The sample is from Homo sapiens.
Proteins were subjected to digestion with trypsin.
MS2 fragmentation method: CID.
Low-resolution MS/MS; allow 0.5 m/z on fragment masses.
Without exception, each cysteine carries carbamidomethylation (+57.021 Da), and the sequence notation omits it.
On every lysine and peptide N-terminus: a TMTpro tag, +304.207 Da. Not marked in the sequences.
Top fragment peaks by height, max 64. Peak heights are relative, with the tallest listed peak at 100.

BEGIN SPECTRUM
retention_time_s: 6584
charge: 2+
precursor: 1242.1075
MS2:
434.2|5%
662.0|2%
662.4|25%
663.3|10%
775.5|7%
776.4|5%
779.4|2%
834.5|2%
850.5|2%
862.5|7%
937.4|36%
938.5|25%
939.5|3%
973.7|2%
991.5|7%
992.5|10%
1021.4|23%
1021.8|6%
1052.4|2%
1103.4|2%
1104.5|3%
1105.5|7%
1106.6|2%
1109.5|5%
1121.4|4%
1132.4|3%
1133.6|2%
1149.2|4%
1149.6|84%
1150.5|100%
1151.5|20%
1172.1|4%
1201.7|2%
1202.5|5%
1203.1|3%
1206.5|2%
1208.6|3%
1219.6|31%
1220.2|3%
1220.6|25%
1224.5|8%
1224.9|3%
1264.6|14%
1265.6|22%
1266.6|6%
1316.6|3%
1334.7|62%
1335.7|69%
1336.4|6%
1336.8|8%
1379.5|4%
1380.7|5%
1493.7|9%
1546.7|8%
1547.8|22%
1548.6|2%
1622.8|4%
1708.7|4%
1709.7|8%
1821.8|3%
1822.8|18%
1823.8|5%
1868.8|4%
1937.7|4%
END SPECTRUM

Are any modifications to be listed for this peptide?
No modification to report.

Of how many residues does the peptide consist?
The peptide has 19 residues.

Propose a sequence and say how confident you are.
ELDLSELDDPDSAYLQEAR (confidence 99%)

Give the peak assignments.
y10 1149.6; b9 1334.7; y8 937.4; b8 1219.6; y8 iso1 938.5; b3 662.4; y11 1264.6; b3 iso1 663.3; b11 1546.7; b4 775.5; b5 862.5; b6 991.5; b1 434.2; y15 1708.7; y12 1379.5; y16 1821.8; b7 1104.5; b9-H2O 1316.6; y6 779.4; y7 850.5; a5 834.5; b8-H2O 1201.7; y9 1052.4

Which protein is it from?
Death domain-associated protein 6 (DAXX, Q9UER7), residues 209 to 227.

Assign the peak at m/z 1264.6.
The ion y11 gives the peak at m/z 1264.6; it corresponds to the last 11 residues (DPDSAYLQEAR), charge 1+.